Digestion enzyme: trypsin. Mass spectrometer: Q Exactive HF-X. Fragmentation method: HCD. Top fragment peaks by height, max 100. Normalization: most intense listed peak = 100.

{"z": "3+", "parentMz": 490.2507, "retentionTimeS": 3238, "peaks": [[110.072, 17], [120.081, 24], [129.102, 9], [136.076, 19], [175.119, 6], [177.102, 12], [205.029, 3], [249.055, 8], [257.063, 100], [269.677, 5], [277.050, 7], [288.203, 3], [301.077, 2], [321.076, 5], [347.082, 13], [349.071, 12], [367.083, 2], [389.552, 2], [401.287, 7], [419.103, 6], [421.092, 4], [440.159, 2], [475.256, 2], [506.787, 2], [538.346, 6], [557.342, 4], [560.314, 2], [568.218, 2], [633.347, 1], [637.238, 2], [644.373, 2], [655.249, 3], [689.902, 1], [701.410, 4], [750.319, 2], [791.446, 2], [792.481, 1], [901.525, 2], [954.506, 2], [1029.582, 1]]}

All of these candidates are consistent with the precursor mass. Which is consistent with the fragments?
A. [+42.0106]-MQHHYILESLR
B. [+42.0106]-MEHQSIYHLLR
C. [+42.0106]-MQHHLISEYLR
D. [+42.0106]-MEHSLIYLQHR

Answer: B
How many b and y ions match? 2 for A, 11 for B, 2 for C and 3 for D.

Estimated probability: 99%
Fragment annotation:
mz,ion
110.07,Imm-H
136.08,Imm-Y
175.12,y1
269.68,y4²⁺
288.20,y2
389.55,y9³⁺
401.29,y3
440.16,b3
506.79,y8-NH3²⁺
538.35,y4
568.22,b4
637.24,b5-H2O
655.25,b5
701.41,y5
750.32,b6-H2O
901.53,y7
1029.58,y8
Further peaks fit a co-eluting peptide: GFPTIYFSPANKK [z=3] - y5 557.34, y6 644.37, y7 791.45, y8 954.51